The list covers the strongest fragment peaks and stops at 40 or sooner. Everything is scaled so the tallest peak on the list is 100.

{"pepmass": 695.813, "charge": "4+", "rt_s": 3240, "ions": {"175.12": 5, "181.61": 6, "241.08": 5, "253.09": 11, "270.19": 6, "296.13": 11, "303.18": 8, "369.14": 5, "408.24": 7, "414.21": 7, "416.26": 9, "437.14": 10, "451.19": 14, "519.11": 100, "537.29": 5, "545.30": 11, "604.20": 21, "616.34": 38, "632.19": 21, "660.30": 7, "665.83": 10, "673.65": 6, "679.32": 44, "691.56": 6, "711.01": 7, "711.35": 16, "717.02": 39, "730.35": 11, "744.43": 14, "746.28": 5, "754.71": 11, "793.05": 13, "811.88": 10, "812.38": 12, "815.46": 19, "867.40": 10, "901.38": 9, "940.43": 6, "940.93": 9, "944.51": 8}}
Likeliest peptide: HDC(+47.98)DLLREQYEEEQEAKAELQR, 85%; alternatively anything else, 15%
Formula: C113H178N34O46S
Calculated mass: 2779.2355 Da
Intensity explained: 85%
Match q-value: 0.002
Neutral mass: 2779.223 Da
Fragment annotation: 519.11 b4; 679.32 y16 3+; 717.02 y17 3+; 616.34 y5; 632.19 b5; 604.20 a5; 815.46 y7; 451.19 b7 2+; 744.43 y6; 793.05 y19 3+; 812.38 y13 2+ iso1; 754.71 y18 3+; 730.35 y12 2+; 545.30 y4; 253.09 b2; 867.40 y14-NH3 2+; 665.83 y11 2+; 811.88 y13 2+; 416.26 y3; 940.93 y15 2+ iso1; 901.38 b7; 303.18 y2; 944.51 y8; 414.21 internal REQ; 408.24 y7 2+; 940.43 y15 2+; 270.19 internal LR; 691.56 parent-NH3 4+; 175.12 y1

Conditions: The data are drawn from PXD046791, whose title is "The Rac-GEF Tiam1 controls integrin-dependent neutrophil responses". This one is from Mus musculus. The study asks how the Rac-GEF Tiam1 controls neutrophil adhesion, migration and effector responses. Proteins binding nucleotide-free GST-Rac1-G15A were pulled down from fMLP-stimulated wild type and Tiam1 knockout mouse neutrophils and identified by mass spectrometry. The peptides come from proteins digested with trypsin. Setup: Orbitrap Fusion Lumos, HCD.